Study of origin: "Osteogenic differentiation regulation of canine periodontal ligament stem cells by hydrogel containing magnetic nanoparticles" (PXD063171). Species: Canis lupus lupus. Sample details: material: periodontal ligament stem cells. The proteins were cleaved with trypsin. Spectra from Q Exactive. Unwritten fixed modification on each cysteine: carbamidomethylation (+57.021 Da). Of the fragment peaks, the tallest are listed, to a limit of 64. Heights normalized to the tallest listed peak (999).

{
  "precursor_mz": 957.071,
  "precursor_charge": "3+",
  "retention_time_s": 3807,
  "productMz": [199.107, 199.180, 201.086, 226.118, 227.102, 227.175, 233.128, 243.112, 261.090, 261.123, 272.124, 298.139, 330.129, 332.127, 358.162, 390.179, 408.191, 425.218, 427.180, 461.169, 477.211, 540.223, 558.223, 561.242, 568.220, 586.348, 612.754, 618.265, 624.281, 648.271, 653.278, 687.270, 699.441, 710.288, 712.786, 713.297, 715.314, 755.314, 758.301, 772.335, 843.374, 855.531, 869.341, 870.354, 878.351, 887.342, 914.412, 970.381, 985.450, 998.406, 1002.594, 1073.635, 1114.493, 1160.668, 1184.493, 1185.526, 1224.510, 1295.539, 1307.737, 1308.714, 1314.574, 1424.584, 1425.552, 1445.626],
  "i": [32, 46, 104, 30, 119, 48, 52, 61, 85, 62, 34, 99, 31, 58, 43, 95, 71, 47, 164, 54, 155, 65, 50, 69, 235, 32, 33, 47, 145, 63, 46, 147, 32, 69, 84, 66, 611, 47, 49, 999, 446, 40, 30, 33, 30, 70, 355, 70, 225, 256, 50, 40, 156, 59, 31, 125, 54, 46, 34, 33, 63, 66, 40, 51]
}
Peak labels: y4 at 561.242; y5 at 618.265; y6 at 715.314; y6²⁺ at 358.162; y7 at 772.335; y8 at 843.374; y9 at 914.412; y10 at 985.450; y11 at 1114.493; y12 at 1185.526; y13 at 1314.574; y14 at 1445.626; b2 at 261.123; b3 at 408.191; b4 at 568.220; b8 at 998.406; b10 at 1224.510; b11 at 1295.539; b12 at 1424.584; y4-H2O²⁺ at 272.124; y7-NH3 at 755.314; b2-H2O at 243.112; b3-H2O at 390.179; a2 at 233.128; a4 at 540.223; internal-PE-CO at 199.107; internal-EA at 201.086; internal-AGP at 226.118; internal-PE at 227.102; internal-EM at 261.090; internal-PEA at 298.139; internal-EAE at 330.129; internal-AEM at 332.127; internal-EPEA at 427.180; internal-EAEM at 461.169; internal-PEAEM at 558.223; internal-PEPEAE at 653.278
First choice: (+26.02)-FSFCFGPEPEAEMEAEAAAGPGPCER (confidence 85%); alternatively none of these (confidence 15%)
Modified residues: an acetaldehyde adduct on the N-terminus
Cleavages seen: 17 of 25
From protein: Sequestosome-1 (SQSTM1, A0A8C0QJ48)
Residues: 23-48
Taxon: Canis lupus
Order not shown by the fragments: F1-S2, F5-E8, P9-E10, P23-R26